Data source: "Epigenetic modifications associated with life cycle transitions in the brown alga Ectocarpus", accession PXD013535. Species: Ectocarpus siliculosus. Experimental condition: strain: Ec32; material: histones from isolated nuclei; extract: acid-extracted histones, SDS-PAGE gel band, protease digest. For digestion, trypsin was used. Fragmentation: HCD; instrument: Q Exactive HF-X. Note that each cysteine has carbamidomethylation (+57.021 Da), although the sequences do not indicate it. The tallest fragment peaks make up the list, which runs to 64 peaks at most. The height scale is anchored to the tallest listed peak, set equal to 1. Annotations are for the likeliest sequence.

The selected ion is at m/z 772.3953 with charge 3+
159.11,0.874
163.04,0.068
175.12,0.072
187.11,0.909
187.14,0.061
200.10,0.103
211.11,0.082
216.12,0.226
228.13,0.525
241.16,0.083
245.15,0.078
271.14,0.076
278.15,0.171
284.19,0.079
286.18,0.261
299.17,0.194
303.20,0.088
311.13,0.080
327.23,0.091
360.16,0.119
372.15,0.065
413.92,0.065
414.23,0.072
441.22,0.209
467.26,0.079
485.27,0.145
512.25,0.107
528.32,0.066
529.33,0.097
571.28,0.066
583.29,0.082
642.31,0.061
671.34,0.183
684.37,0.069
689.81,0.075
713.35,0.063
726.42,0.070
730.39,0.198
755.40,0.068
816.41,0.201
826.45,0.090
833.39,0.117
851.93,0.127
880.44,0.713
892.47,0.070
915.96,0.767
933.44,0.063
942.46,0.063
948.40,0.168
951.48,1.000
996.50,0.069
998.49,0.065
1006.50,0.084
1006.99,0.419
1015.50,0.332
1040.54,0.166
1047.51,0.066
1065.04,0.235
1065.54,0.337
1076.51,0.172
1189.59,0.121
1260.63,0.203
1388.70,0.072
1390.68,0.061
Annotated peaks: 278.15 [y(2) +MK], 441.22 [y(3) +Y], 512.25 [y(4) +A], 583.29 [y(5) +A], 833.39 [y(7) +SY], 948.40 [y(8) +D], 1076.51 [y(9) +K], 1189.59 [y(10) +L], 1260.63 [y(11) +A], 730.39 [y(13)++ +AK], 816.41 [y(15)++ +GD], 851.93 [y(16)++ +A], 880.44 [y(17)++ +G], 915.96 [y(18)++ +A], 951.48 [y(19)++ +A], 1015.50 [y(20)++ +Q], 1065.04 [y(21)++ +V], 187.11 [b(2) +SV], 286.18 [b(3) +V], 414.23 [b(4) +Q], 485.27 [b(5) +A], 684.37 [b(8) +AGA], 942.46 [y(19)-H2O++], 1006.50 [y(20)-H2O++], 1006.99 [y(20)-NH3++], 467.26 [b(5)-H2O], 159.11 [a(2)], 200.10 [int(QA)], 228.13 [int(VQ)], 271.14 [int(QAA)], 299.17 [int(VQA)], 1065.54 [y(21)++ iso1]
Top hit: SVVQAAGAGDAKALKDSYAAYMK [99%]
Chemical formula: C101H163N27O33S; Error: +0.6 ppm; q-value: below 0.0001; Protein match: Imm downregulated 23 (Esi_0085_0010, D7G7Q2); Position in protein: 135-157; Precursor neutral mass: 2314.164 Da